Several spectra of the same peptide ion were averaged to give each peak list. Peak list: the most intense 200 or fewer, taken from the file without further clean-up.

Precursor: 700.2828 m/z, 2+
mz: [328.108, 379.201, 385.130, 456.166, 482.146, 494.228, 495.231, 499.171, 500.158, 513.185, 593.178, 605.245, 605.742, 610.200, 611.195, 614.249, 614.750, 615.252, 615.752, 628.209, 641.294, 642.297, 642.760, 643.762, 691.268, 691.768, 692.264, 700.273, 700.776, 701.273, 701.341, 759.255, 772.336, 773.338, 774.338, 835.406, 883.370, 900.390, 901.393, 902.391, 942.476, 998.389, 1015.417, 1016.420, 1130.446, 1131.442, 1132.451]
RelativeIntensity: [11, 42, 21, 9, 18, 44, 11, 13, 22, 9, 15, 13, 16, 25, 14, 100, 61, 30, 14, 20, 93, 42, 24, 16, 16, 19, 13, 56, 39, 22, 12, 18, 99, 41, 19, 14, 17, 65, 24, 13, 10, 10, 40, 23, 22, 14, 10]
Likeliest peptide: DGPDDQMFDGFR
Confidence in the match: 0.99
Elemental formula: C59H82N16O22S
Ion assignments:
- 328.11: internal-PDD
- 379.20: y3+
- 385.13: b4+
- 456.17: internal-PDDQ
- 482.15: b5-H2O+
- 494.23: y4+
- 495.23: y4+ iso1
- 500.16: b5+
- 605.25: y10-H2O++
- 605.74: y10-NH3++
- 610.20: b6-H2O+
- 611.20: b6-H2O+ iso1
- 614.25: y10++
- 614.75: y10++ iso1
- 615.25: y10++ iso2
- 615.75: y10++ iso3
- 628.21: b6+
- 641.29: y5+
- 642.30: y5+ iso1
- 642.76: y11++
- 691.27: prec-H2O++
- 691.77: prec-NH3++
- 692.26: prec-NH3++ iso1
- 700.27: prec++
- 700.78: prec++ iso1
- 701.27: prec++ iso2
- 759.26: b7+
- 772.34: y6+
- 773.34: y6+ iso1
- 774.34: y6+ iso2
- 883.37: y7-NH3+
- 900.39: y7+
- 901.39: y7+ iso1
- 902.39: y7+ iso2
- 998.39: y8-NH3+
- 1015.42: y8+
- 1016.42: y8+ iso1
- 1130.45: y9+
- 1131.44: y9+ iso1
- 1132.45: y9+ iso2

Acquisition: Organism: Zea mays. Frag. method: CID.